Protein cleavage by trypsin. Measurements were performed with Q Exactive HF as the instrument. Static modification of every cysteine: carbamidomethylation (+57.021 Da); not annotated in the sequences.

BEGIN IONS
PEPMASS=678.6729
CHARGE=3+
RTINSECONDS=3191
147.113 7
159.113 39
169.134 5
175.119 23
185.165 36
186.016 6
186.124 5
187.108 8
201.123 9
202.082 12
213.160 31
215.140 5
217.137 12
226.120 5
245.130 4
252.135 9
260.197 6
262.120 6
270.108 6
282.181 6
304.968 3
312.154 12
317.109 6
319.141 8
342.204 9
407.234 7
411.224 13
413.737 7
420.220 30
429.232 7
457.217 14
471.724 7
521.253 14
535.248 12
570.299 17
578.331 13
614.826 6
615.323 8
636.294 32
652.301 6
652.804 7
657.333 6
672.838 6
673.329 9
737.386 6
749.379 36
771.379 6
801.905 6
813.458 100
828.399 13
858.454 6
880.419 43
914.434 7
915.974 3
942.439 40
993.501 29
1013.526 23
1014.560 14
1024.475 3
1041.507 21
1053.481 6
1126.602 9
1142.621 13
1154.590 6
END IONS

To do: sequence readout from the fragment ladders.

Precursor m/z = 678.6729, charge = 3+, neutral mass = 2032.997 Da.

Start at 19.018 (water plus a proton) and follow the y series from the C-terminus:
y1 175.119: +156.101 = R
y 420.220: +245.101 = a gap that fits M + N (order open)
y 535.248: +115.028 = D
y 636.294: +101.046 = T
y 749.379: +113.085 = L/I
y 880.419: +131.040 = M
y 993.501: +113.082 = L/I
The gap from the last y ion to the whole peptide (MH+) is 1040.50, which corresponds to a gap (residues unknown)

b fragments, read from the N-terminus, starting with one proton (1.007):
b 457.217: +456.210 = a gap (residues unknown)
b 570.299: +113.082 = L/I
b 657.333: +87.034 = S
b 771.379: +114.046 = N
b 828.399: +57.020 = G
b 942.439: +114.040 = N
b 1041.507: +99.068 = V
b 1154.590: +113.083 = L/I

Sequence with mass gaps: [456.210]LSNGNVLMLTD[245.101]R. Mass does not tell L from I, so L stands for either.

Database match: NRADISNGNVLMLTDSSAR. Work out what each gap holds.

NRAD weighs 456.208, for the gap of 456.210.
SSA weighs 245.101, for the gap of 245.101.
Total: 2032.996 Da calculated, 2032.997 Da from the precursor.

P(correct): 0.99
Fragment matches: 175.119 -> y1, 420.220 -> y4, 535.248 -> y5, 636.294 -> y6, 749.379 -> y7, 880.419 -> y8, 993.501 -> y9, 457.217 -> b4, 570.299 -> b5, 657.333 -> b6, 771.379 -> b7, 828.399 -> b8, 942.439 -> b9, 471.724 -> b9^2, 1041.507 -> b10, 521.253 -> b10^2, 1154.590 -> b11, 1024.475 -> b10-17, 1126.602 -> a11
Apparently also in the isolation window: VLESIPQQALTR (2+, m/z 677.89): 213.160 -> b2, 342.204 -> b3, 429.232 -> b4, 813.458 -> y7, 1142.621 -> y10